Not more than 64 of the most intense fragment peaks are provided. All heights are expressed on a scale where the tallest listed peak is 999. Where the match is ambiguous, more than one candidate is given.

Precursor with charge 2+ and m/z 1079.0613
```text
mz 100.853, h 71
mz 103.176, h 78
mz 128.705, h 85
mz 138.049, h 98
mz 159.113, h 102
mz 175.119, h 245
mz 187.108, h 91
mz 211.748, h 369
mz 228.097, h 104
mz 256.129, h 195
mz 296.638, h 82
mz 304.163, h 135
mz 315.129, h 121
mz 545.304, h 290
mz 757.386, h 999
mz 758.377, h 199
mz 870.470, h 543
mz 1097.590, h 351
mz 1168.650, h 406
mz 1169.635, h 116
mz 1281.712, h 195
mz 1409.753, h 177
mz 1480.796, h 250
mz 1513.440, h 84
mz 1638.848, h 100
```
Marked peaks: y1 +R 175.12, y2 +E 304.16, y4 +QI 545.30, y6 +PD 757.39, y7 +L 870.47, y9 +NI 1097.59, y10 +A 1168.65, y11 +L 1281.71, y12 +Q 1409.75, y13 +A 1480.80, b2 +VS 187.11, b3-H2O 256.13, a2 159.11
Top hit: VSSASSGTAQLANILPDQIER
Match confidence: firm, 99%
PTMs: none
Elemental formula: C90H153N27O34
Calculated monoisotopic mass: 2156.1073 Da
Precursor mass error: +0.3 ppm
Observed mass: 2156.108 Da
Order not shown by the fragments: V1-S2, S3-T8, N13-I14, P16-D17, Q18-I19

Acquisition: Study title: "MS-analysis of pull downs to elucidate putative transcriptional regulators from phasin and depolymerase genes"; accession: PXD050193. Species sampled: Cupriavidus necator H16. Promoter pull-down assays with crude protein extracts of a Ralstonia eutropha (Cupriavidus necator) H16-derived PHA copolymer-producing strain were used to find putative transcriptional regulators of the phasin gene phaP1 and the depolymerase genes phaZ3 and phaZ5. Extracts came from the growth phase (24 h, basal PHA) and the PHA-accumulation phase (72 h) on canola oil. The sample: strain: Re2058/pCB113 (derived from H16); material: promoter pull-down eluate from crude protein extract; medium: mineral salts medium with canola oil and urea; treatment: promoter DNA pull-down. Protein cleavage by trypsin. Instrument used: Q Exactive HF. The software merged each recognised isotope cluster into one peak at charge 1.